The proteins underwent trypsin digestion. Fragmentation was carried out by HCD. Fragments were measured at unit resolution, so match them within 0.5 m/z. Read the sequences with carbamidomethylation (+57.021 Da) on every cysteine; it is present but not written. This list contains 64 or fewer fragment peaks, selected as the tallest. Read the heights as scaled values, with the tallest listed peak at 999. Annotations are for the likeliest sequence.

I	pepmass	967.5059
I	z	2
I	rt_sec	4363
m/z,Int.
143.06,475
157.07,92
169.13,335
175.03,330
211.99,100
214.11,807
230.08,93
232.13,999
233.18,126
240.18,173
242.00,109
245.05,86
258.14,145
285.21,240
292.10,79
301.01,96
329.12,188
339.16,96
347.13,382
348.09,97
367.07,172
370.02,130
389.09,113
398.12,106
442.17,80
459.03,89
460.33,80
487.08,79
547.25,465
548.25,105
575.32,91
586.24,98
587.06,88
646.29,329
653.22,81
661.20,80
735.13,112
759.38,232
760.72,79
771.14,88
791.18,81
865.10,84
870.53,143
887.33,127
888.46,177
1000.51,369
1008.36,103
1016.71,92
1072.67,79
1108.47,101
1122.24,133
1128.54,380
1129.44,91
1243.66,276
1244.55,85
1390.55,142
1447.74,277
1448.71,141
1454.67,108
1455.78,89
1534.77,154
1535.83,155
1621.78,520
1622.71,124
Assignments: y1 +R at 175.03 | y2 +G at 232.13 | y3 +N[Deamidated] at 347.13 | y4 +L at 460.33 | y5 +S at 547.25 | y6 +V at 646.29 | y7 +L at 759.38 | y8 +Q at 887.33 | y9 +I at 1000.51 | y11 +GA at 1128.54 | y12 +D at 1243.66 | y13 +F at 1390.55 | y14 +G at 1447.74 | y15 +S at 1534.77 | y16 +S at 1621.78 | b2 +AA at 143.06 | b3 +A at 214.11 | b6 +VSS at 487.08 | y1-H2O at 157.07 | y3-H2O at 329.12 | y4-H2O at 442.17 | y8-NH3 at 870.53 | a4 at 285.21 | y5 isotope at 548.25 | y11 isotope at 1129.44 | y12 isotope at 1244.55 | y14 isotope at 1448.71 | y15 isotope at 1535.83 | y16 isotope at 1622.71
Candidate: AAAVSSGFDGAIQLVSLN[Deamidated]GR, 0.98
Modified residues: deamidation on N18
Chemical formula: C83H136N24O29
Calculated mass: 1932.9905 Da
Explained intensity: 67%
Observed mass: 1932.997 Da